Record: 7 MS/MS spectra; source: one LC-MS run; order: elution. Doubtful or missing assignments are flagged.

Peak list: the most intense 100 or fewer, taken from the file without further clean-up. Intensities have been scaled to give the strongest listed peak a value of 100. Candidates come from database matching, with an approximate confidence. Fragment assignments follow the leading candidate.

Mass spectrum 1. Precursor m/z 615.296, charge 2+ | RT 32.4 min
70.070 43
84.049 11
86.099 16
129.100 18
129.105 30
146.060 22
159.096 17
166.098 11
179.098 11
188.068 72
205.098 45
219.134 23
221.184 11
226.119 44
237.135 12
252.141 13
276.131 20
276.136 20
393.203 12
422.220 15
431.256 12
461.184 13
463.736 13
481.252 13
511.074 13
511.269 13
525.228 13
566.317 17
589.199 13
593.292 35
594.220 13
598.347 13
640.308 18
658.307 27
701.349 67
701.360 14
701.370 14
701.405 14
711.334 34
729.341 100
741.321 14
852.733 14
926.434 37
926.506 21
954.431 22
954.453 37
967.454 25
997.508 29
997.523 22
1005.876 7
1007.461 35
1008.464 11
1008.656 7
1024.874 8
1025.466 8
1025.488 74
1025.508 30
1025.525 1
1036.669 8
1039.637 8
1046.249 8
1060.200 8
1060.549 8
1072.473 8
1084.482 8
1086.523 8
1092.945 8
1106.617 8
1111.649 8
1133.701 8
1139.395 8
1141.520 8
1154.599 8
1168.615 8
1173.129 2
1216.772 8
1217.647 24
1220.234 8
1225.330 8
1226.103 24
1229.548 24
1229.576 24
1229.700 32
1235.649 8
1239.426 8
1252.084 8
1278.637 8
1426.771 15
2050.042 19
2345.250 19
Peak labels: y1 +W 205.098; y2 +A 276.136; b6 658.307; b7 +A 729.341; b9 +PQ 954.453; b10 +A 1025.508; b6-H2O 640.308; b7-H2O 711.334; a7 701.360; a10 997.508
Potential peptides:
* EETRAAAPQAW (confidence 0.90)
Source protein: Drebrin (DBN1, Q16643)

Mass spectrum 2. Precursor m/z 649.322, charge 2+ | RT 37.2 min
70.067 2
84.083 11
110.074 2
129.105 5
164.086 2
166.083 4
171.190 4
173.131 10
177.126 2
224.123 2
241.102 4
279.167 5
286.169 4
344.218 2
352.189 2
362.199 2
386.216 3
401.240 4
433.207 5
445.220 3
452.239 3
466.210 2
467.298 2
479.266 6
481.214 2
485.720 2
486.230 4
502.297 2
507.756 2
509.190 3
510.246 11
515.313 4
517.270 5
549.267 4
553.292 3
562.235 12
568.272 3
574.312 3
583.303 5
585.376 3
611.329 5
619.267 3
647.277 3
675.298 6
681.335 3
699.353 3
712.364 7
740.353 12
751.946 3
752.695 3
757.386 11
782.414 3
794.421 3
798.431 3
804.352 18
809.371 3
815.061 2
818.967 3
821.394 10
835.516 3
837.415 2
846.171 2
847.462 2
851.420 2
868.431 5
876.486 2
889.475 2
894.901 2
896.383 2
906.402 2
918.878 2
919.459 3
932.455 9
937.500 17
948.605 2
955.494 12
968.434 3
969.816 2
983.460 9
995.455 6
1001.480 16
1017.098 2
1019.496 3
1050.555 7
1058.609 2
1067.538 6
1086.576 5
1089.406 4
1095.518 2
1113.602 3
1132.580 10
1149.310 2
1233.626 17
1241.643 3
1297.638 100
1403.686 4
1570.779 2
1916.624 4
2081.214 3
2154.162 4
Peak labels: y1 +F 166.083; y2 +L 279.167; b4 562.235; b6 +IE 804.352; b7 +K 932.455; b8 +S 1019.496; b8²⁺ 510.246; b9 +L 1132.580; y7-H2O 847.462; b8-CH4SO 955.494; b8-H2O 1001.480
Potential peptides:
* REM[Oxidation]EIEKSLF (confidence 0.95)
Source protein: RNA-binding protein 41 (RBM41, Q96IZ5)

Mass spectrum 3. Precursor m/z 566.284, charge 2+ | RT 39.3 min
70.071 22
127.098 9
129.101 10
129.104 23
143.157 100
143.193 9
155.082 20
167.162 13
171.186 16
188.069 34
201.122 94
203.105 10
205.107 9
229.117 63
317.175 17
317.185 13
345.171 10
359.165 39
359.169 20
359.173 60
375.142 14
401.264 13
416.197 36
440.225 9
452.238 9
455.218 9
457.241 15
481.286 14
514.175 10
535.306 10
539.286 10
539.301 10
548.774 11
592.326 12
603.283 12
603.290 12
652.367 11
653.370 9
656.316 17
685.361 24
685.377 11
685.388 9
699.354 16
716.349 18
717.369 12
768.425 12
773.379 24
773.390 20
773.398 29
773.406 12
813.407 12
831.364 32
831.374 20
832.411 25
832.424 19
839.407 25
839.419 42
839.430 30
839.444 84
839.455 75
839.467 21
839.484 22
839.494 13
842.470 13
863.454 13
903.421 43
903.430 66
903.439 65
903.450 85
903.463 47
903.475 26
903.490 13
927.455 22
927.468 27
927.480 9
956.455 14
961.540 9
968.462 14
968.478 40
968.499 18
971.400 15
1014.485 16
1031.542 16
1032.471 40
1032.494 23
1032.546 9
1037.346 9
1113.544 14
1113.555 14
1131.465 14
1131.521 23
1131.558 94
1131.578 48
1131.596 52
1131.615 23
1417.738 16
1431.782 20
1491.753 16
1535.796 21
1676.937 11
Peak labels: y3 +PGW 359.173; y4 +G 416.197; y6 +RL 685.377; y7 +M[Oxidation] 832.411; y8 +A 903.450; y9 +E 1032.494; b2 +VE 229.117; b5 +AM[Oxidation]R 603.290; b7 +LG 773.398; b9 +PG 927.468; y8-CH4SO 839.455; y9-CH4SO 968.499; y9-H2O 1014.485; b6-NH3 699.354; a2 201.122; prec 1131.558
Potential peptides:
* VEAM[Oxidation]RLGPGW (confidence 0.99)
Source protein: Tudor-interacting repair regulator protein (NUDT16L1, Q9BRJ7)

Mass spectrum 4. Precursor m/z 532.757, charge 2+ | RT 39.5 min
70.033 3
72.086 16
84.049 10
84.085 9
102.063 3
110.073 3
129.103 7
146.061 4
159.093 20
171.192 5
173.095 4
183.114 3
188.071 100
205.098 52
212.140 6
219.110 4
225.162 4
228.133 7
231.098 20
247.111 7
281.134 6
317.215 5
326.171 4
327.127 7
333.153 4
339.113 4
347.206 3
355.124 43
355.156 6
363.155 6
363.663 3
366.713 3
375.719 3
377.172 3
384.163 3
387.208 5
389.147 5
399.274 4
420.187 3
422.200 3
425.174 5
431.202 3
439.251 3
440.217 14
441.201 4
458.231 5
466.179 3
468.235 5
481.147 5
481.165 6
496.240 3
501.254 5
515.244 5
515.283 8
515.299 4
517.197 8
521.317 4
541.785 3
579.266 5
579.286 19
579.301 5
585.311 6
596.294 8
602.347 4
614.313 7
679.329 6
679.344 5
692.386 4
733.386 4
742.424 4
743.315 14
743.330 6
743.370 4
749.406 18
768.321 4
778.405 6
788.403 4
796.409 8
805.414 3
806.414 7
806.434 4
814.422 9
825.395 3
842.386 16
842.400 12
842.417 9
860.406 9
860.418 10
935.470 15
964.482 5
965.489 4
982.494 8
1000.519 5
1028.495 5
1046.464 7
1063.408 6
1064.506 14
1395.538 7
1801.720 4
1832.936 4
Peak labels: y1 +W 205.098; y4 +KM[Oxidation]V 579.301; y5 +L 692.386; y6 +N 806.414; y7 +E 935.470; y7²⁺ 468.235; b5 614.313; b7 +M[Oxidation]V 860.418; y4-CH4SO 515.299; y6-CH4SO 742.424; b3-H2O 355.124; b5-H2O 596.294; b6-H2O 743.330; b7-H2O 842.400; b7-NH3²⁺ 422.200; a2 231.098; prec 1064.506; immonium W 159.093
Potential peptides:
* EENLKM[Oxidation]VW (confidence 0.99)
Source protein: Cytoplasmic dynein 1 heavy chain 1 (DYNC1H1, Q14204)

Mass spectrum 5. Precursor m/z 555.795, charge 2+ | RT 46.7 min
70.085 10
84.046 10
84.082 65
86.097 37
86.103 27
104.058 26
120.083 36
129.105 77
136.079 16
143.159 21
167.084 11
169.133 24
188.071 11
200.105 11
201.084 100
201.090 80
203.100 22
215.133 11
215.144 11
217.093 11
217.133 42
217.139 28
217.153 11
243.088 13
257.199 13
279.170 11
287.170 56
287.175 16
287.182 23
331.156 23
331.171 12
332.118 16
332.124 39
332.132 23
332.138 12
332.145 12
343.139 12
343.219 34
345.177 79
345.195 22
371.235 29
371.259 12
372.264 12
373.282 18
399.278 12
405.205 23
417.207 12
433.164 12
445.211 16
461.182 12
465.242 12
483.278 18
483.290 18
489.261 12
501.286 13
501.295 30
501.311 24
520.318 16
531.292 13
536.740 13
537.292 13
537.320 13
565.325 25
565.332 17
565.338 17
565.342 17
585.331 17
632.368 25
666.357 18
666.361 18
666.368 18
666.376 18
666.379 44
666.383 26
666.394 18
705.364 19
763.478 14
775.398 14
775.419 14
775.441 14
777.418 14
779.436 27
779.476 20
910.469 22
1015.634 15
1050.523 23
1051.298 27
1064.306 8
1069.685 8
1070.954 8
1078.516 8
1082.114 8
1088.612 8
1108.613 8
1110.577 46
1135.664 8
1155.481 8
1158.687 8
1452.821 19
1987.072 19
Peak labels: y2 +LF 279.170; y5 +GKT 565.332; y6 +T 666.383; y7 +I 779.476; b2 +AE 201.084; b3 +M 332.124; b4 +I 445.211; immonium K-NH3 84.082; immonium L/I 86.097; immonium F 120.083
Potential peptides:
* AEMITGKTLF (confidence 0.45)
* AEMLTGKTLF (confidence 0.45)
I/L variants: identical fragment masses.

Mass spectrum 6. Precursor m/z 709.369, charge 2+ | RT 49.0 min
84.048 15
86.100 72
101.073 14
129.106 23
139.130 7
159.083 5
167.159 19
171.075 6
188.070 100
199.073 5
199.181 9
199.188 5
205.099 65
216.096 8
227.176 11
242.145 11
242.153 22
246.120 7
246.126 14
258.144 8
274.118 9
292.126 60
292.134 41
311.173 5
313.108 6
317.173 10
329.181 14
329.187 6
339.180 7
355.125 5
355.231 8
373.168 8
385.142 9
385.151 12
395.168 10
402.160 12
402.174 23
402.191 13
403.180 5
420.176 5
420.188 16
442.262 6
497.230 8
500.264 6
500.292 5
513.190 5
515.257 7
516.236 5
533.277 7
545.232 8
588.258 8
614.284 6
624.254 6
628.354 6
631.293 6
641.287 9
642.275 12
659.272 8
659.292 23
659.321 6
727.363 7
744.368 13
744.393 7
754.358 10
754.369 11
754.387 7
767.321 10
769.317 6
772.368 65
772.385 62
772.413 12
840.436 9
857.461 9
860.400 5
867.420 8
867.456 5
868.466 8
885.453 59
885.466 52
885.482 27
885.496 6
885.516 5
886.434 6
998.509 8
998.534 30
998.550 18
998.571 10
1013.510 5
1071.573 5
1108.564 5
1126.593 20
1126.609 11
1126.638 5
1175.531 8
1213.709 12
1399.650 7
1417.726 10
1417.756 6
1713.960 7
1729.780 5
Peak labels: y1 +W 205.099; y2 +S 292.126; y3 +Q 420.188; y4 +I 533.277; b2 +KE 258.144; b5 +ENS 588.258; b6 +A 659.292; b7 +I 772.385; b8 +I 885.466; b9 +I 998.550; b10 +Q 1126.609; y2-H2O 274.118; y3-H2O 402.174; y4-H2O 515.257; y4-NH3 516.236; y5-H2O 628.354; b6-H2O 641.287; b6-NH3 642.275; b7-H2O 754.369; b8-H2O 867.456; prec 1417.726; int IQS-H2O 311.173; int IQS 329.181; int IIQ 355.231; int ENSA 402.160; int IIQS 442.262; y3-H2O+i 403.180
Potential peptides:
* KEENSAIIIQSW (confidence 0.99)
Source protein: Abnormal spindle-like microcephaly-associated protein (ASPM, Q8IZT6)

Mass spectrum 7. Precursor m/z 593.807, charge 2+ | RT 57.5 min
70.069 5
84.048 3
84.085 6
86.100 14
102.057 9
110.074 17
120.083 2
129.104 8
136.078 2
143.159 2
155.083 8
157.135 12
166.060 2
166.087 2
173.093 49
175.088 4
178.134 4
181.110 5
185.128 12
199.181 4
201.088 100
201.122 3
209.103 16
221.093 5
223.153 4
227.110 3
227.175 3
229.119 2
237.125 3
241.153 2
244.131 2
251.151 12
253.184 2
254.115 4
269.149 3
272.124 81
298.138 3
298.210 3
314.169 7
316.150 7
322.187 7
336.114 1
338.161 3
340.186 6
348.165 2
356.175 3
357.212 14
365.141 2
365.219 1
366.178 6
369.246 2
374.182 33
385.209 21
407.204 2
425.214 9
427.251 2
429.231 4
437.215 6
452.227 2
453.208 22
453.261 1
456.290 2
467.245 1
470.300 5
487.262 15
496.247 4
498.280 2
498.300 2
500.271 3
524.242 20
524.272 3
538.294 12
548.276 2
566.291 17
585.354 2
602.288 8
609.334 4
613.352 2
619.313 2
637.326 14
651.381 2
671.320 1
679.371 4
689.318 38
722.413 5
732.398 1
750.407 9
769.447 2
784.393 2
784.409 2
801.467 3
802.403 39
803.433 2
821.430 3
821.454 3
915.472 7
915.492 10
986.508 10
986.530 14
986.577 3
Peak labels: y1 +F 166.087; y2 +A 237.125; y3 +H 374.182; y4 +L 487.262; y5 +D 602.288; y6 +S 689.318; y7 +L 802.403; y8 +L 915.492; y9 +A 986.530; b2 +AE 201.088; b3 +A 272.124; b4 +L 385.209; b5 +L 498.300; y6-H2O 671.320; y7-H2O 784.393; b3-H2O 254.115; a2 173.093; a3 244.131; a4 357.212; a5 470.300; int AL-CO 157.135; int HA-CO 181.110; int AL 185.128; int LL-CO 199.181; int LS 201.122; int HA 209.103; int LH-CO 223.153; int LL 227.175; int DL 229.119; int LH 251.151; int LSD-H2O 298.138; int ALL 298.210; int EAL 314.169; int LSD 316.150; int LHA 322.187; int DLH 366.178; int LLSD 429.231; int DLHA 437.215; int SDLH 453.208; immonium H 110.074; immonium F 120.083
Potential peptides:
* AEALLSDLHAF (confidence 0.99)
Source protein: Protein tyrosine phosphatase receptor type C-associated protein (PTPRCAP, Q14761)

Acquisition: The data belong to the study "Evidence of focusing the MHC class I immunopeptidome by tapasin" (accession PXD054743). The sample derives from Homo sapiens. Conditions of this sample: strain: LCL 721.220; material: B-lymphoblast cell line; genotype: HLA-B*44:02 with tapasin; extract: MHC class I immunoaffinity purified peptides, acid eluted; fraction: 2. Digestion: none; peptides measured without protease treatment. Acquisition was done on TripleTOF 5600.